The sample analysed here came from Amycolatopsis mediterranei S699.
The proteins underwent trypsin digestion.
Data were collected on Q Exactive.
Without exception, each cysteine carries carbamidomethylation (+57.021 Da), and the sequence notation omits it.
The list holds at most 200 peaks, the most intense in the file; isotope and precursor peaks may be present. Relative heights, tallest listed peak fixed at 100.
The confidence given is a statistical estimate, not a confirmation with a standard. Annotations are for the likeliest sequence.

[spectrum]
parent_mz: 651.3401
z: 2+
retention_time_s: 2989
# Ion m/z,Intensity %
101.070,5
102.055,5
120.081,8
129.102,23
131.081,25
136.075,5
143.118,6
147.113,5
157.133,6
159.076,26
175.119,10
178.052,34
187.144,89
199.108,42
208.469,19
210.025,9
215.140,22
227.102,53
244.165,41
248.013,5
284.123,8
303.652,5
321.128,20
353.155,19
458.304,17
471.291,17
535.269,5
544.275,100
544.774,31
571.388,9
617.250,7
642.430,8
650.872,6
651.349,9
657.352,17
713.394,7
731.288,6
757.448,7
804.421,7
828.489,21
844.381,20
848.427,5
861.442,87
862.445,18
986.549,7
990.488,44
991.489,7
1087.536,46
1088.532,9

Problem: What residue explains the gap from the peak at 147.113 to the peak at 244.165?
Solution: Difference 97.052, in line with proline (P) (residue mass 97.053).

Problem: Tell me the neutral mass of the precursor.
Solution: Multiplying (m/z − 1.00728) by 2 gives a neutral mass of 1300.666 Da.

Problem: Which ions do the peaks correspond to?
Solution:
y_10^2	544.275
a_2	187.144
y_8	861.442
internal-PE	227.102
y_10	1087.536
y_9	990.488
internal-PE-CO	199.108
y_2	244.165
y_10^2 isotope	544.774
y_1-H2O	129.102
b_2	215.140
y_8 isotope	862.445
y_4	471.291
y_6	657.352
y_10 isotope	1088.532
F immonium	120.081
internal-PEG	284.123
y_9 isotope	991.489
y_7	804.421
y_10-H2O^2	535.269
y_1	147.113
E immonium	102.055

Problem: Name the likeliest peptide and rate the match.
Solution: TLPEGFADNLPK
Confidence in the match: 0.99
Lower-ranked matches: -

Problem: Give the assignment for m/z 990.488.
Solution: Peak m/z 990.488 -> y_9: the last 9 residues (EGFADNLPK), charge 1+.

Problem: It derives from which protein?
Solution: Transketolase (RAM_14275, A0A9R0NVE1), residues 359 to 370.

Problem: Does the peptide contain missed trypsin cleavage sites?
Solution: No.